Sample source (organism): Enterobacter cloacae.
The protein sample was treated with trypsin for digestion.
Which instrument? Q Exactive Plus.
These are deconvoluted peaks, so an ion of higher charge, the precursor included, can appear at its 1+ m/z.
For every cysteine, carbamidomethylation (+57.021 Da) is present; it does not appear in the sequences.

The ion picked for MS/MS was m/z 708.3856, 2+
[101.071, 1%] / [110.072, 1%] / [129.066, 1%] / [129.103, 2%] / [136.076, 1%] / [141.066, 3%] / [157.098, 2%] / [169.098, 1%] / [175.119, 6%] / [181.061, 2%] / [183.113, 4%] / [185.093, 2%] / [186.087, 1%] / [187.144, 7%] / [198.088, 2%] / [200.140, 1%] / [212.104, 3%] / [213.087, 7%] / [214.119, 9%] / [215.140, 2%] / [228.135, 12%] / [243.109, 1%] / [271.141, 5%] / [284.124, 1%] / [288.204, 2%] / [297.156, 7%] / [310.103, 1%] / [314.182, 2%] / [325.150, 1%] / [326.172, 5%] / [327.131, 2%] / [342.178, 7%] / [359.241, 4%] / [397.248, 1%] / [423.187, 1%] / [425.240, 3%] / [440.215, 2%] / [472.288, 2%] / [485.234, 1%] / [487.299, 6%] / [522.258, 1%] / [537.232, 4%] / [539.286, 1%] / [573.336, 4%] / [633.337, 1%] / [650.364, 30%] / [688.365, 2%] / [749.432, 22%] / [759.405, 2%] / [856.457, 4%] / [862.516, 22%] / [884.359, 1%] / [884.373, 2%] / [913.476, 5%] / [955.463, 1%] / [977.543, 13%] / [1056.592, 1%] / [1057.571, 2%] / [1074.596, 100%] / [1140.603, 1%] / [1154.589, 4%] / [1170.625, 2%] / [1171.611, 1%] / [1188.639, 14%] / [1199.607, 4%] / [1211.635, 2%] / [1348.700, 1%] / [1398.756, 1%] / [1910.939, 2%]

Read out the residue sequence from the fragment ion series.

The precursor at m/z 708.3856, charge 2+, has a neutral mass of 1414.757 Da.

The y ladder begins at 19.018 (water plus a proton) and is read from the C-terminus:
y1 175.119: +156.101 = R
y2 288.204: +113.085 = L/I
y3 359.241: +71.037 = A
y4 487.299: +128.058 = Q
y5 650.364: +163.065 = Y
y6 749.432: +99.068 = V
y7 862.516: +113.084 = L/I
y8 977.543: +115.027 = D
y9 1074.596: +97.053 = P
y10 1188.639: +114.043 = N
From: last y ion; to: whole peptide (MH+); difference: 227.12 = possibly A + R, or L/I + N, or Q + V (order not shown)

b ions in order from the N-terminus, measured from a proton (1.007):
b? 129.066: +128.059 = possibly Q, or A + G (order not shown)
b? 228.135: +99.069 = V
b? 342.178: +114.043 = N

These singly charged ions give only part of the sequence: {128.059}VNPDLVYQALR. Read L as L or I.

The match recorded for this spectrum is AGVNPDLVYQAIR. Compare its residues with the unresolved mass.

AG accounts for the 128.059 gap (calc. 128.059).
Total: 1414.757 Da calculated, 1414.757 Da from the precursor.

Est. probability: 99%
Interpreted peaks: 101.071 is a2, 129.066 is b2, 129.103 is int(GV-CO), 136.076 is immonium Y, 157.098 is int(GV), 175.119 is y1, 185.093 is int(PD-CO), 200.140 is a3, 212.104 is int(NP), 213.087 is int(PD), 214.119 is int(VN), 228.135 is b3, 271.141 is int(GVN), 288.204 is y2, 314.182 is a4, 325.150 is b4-NH3, 326.172 is int(PDL), 327.131 is int(NPD), 342.178 is b4, 359.241 is y3, 425.240 is int(PDLV), 440.215 is int(NPDL), 487.299 is y4, 537.232 is b6-NH3, 633.337 is y5-NH3, 650.364 is y5, 749.432 is y6, 862.516 is y7, 977.543 is y8, 1056.592 is y9-H2O, 1057.571 is y9-NH3, 1074.596 is y9, 1170.625 is y10-H2O, 1171.611 is y10-NH3, 1188.639 is y10